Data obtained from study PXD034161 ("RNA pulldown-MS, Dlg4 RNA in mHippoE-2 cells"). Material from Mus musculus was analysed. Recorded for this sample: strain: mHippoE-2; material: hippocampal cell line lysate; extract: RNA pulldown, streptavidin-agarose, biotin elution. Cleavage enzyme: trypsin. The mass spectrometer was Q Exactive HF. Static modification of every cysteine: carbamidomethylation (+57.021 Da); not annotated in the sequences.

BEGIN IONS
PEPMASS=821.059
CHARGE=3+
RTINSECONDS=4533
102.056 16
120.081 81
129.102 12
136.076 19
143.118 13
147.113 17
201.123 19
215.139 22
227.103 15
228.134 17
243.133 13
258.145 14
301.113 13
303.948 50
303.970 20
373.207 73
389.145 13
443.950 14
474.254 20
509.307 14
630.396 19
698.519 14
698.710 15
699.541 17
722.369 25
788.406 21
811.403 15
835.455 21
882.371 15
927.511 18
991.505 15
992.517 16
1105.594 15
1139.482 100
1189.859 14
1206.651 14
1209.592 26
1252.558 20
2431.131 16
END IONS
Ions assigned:
102.056 imm E
120.081 imm F
129.102 y1-H2O
147.113 y1
201.123 a2
215.139 int IT
227.103 int PE
243.133 int LE
258.145 y2-H2O
373.207 y3
389.145 b3
474.254 y4
722.369 y6
835.455 y7
882.371 b8
1139.482 b11
1209.592 y11
1252.558 b12
Leading candidate: DLCGGHLEGAEIGSTEITFTPEK, 90%
Monoisotopic mass: 2460.1479 Da | Bonds covered: 9 of 22 | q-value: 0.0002 | Protein: RNA 3'-terminal phosphate cyclase (RtcA, Q9D7H3) | Organism: Mus musculus | Precursor neutral mass: 2460.155 Da | Order not shown by the fragments: D1-C3, G4-E8, G9-E11, G13-E16, T18-F19, P21-E22